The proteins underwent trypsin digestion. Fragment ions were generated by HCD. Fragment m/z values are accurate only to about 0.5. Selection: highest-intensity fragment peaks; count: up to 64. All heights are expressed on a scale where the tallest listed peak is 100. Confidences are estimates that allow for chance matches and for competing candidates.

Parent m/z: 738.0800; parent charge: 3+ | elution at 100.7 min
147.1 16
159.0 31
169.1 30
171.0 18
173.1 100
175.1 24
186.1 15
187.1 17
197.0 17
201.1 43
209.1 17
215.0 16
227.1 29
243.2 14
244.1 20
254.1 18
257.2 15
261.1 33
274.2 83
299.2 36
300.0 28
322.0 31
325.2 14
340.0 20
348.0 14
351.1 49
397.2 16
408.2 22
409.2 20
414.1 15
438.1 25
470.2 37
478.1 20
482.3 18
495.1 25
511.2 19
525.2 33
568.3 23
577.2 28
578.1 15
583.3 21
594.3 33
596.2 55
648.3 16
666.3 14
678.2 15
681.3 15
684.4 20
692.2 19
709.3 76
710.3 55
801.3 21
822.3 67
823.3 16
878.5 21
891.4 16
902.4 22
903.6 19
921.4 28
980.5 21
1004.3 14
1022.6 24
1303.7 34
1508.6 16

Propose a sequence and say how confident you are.
1. SLPELGQALPALSILDVSFNK | 0.99

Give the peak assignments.
y1 at 147.1; a2 at 173.1; b2 at 201.1; y2-17 at 244.1; y2 at 261.1; b6^2 at 299.2; y3 at 408.2; y4-17 at 478.1; y4 at 495.1; y10^2 at 568.3; y5-17 at 577.2; y5 at 594.3; b12^2 at 596.2; y6-17 at 692.2; y6 at 709.3; y7 at 822.3; y7 iso1 at 823.3; b9-18 at 891.4; y9 at 1022.6; y12 at 1303.7

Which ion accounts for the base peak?
The ion a2 accounts for m/z 173.1: the first 2 residues (SL), charge 1+, minus CO.

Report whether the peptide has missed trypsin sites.
There are none.